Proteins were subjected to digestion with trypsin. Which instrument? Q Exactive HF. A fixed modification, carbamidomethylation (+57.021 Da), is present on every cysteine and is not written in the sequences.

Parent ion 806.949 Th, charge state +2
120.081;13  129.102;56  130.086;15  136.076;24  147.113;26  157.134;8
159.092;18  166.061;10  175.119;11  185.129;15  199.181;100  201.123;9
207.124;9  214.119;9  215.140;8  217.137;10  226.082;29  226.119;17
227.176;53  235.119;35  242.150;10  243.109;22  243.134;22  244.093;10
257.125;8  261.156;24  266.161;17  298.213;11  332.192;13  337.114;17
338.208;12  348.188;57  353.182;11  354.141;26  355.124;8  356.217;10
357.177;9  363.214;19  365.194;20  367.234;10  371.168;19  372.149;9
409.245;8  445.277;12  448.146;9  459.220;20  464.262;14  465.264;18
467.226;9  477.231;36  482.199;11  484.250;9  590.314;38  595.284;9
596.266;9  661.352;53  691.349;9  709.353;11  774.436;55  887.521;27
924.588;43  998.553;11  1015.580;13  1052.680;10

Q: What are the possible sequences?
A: LLENQQILALESNK (99%)

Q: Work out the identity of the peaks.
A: 129.10 (y1-H2O+), 130.09 (y1-NH3+), 147.11 (y1+), 157.13 (internal LA-CO), 185.13 (internal LA), 199.18 (a2+), 215.14 (internal LE-CO), 226.08 (internal EN-H2O), 227.18 (b2+), 242.15 (internal QI), 243.11 (internal NQ), 243.13 (internal LE), 244.09 (internal EN), 257.13 (internal QQ), 261.16 (y2+), 298.21 (internal ILA), 338.21 (b3-H2O+), 348.19 (y3+), 354.14 (internal ENQ-H2O), 356.22 (b3+), 357.18 (internal LEN), 371.17 (internal NQQ), 372.15 (internal ENQ), 459.22 (y4-H2O+), 477.23 (y4+), 484.25 (internal NQQI), 590.31 (y5+), 661.35 (y6+), 709.35 (b6-NH3+), 774.44 (y7+), 887.52 (y8+), 998.55 (y9-NH3+), 1015.58 (y9+)

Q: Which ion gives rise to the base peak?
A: m/z 199.181 = a2+; the first 2 residues (LL), charge 1+, minus CO.